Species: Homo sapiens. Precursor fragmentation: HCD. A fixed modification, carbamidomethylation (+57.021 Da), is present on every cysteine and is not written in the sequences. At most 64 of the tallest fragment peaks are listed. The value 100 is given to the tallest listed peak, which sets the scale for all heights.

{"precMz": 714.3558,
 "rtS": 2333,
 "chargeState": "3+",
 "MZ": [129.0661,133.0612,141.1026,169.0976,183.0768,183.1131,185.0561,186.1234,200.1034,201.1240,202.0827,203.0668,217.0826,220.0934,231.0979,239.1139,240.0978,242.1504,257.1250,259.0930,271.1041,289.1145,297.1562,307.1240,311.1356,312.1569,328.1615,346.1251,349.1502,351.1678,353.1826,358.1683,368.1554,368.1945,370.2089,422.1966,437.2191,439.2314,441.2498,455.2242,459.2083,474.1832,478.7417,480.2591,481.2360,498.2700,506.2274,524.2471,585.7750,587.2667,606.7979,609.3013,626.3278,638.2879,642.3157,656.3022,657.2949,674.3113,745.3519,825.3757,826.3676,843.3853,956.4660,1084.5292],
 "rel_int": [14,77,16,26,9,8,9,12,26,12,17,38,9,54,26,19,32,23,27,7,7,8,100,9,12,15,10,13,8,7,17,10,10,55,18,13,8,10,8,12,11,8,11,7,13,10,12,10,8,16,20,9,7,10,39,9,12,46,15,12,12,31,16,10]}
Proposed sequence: ISEEQQQLQQALAPAQASSN
Posterior probability: 99%
Alternatives: none
Precursor error: +2.8 ppm
Matched intensity: 57%
Cleavages seen: 12 of 19
Protein: Golgin subfamily A member 4 (GOLGA4, Q13439)
Protein positions: 9-28
Neutral mass: 2140.046 Da
Order taken from the database: I1-S2, Q10-L12, P14-A15, Q16-A17
Identified fragments:
| m/z | ion |
|---|---|
| 297.1562 | int(PAQ) |
| 133.0612 | y1 |
| 368.1945 | int(APAQ) |
| 220.0934 | y2 |
| 674.3113 | y7 |
| 203.0668 | y2-NH3 |
| 843.3853 | b7 |
| 370.2089 | int(QQL) |
| 202.0827 | y2-H2O |
| 587.2667 | b5 |
| 956.4660 | b8 |
| 312.1569 | b3-H2O |
| 745.3519 | y8 |
| 346.1251 | int(SEE) |
| 201.1240 | b2 |
| 506.2274 | y5 |
| 826.3676 | b7-NH3 |
| 825.3757 | b7-H2O |
| 455.2242 | int(PAQAS) |
| 459.2083 | b4 |
| 498.2700 | int(QQQL) |
| 1084.5292 | b9 |
| 328.1615 | int(QQA) |
| 307.1240 | y3 |
| 656.3022 | y7-H2O |
| 474.1832 | int(SEEQ) |
| 183.1131 | b2-H2O |
| 441.2498 | int(LQQA) |
| 289.1145 | y3-H2O |